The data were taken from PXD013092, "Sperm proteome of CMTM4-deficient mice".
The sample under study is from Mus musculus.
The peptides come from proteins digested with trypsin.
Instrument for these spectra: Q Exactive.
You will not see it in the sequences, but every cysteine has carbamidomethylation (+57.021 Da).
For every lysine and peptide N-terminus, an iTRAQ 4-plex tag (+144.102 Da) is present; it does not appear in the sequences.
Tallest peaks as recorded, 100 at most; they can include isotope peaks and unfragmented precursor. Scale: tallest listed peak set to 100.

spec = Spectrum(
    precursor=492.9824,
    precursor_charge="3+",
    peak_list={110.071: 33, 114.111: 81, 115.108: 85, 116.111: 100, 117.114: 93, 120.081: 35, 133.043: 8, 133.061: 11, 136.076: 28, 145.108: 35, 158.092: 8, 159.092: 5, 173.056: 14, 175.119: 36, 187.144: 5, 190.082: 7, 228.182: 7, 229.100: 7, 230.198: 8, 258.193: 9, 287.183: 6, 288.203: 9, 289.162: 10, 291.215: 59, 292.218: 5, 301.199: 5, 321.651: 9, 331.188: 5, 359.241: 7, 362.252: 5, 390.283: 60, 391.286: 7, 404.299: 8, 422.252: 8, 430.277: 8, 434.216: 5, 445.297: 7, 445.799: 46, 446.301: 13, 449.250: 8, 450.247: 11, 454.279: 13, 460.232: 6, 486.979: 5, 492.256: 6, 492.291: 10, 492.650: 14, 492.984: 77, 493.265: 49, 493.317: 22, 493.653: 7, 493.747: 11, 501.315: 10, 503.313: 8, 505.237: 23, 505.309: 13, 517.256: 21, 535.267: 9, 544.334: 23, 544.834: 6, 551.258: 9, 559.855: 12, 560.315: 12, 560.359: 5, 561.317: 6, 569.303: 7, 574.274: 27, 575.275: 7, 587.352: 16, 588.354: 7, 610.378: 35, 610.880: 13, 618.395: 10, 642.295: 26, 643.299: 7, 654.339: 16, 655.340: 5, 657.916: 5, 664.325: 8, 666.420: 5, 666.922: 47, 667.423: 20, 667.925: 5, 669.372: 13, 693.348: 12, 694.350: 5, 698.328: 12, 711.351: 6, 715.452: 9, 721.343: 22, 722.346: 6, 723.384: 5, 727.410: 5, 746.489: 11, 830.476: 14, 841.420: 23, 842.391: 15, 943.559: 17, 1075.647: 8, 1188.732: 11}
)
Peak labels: [(291.215, "y1+"), (390.283, "y2+"), (505.309, "y3+"), (618.395, "y4+"), (445.799, "y5++"), (503.313, "y6++"), (559.855, "y7++"), (610.378, "y8++"), (258.193, "b1+"), (359.241, "b2+"), (587.352, "b4+"), (430.277, "b5++"), (544.334, "b7++"), (230.198, "a1+"), (486.979, "parent-H2O+++"), (492.984, "parent+++"), (501.315, "int. LDK"), (145.108, "cleaved tag"), (114.111, "reporter ion"), (115.108, "reporter ion"), (116.111, "reporter ion"), (117.114, "reporter ion"), (292.218, "y1+ isotope"), (391.286, "y2+ isotope"), (446.301, "y5++ isotope"), (493.317, "parent+++ isotope"), (493.653, "parent+++ 2nd isotope"), (544.834, "b7++ isotope"), (560.359, "y7++ isotope"), (588.354, "b4+ isotope"), (610.880, "y8++ isotope")]
Best match: LTLDKLDVK
Confidence: near certain, 99%
PTMs: only the fixed ones | Monoisotopic mass: 1475.9289 Da | Precursor error: -2.4 ppm | Bond coverage: 8 of 8 | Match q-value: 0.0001 | Neutral mass: 1475.925 Da | Stretches of unproven order: none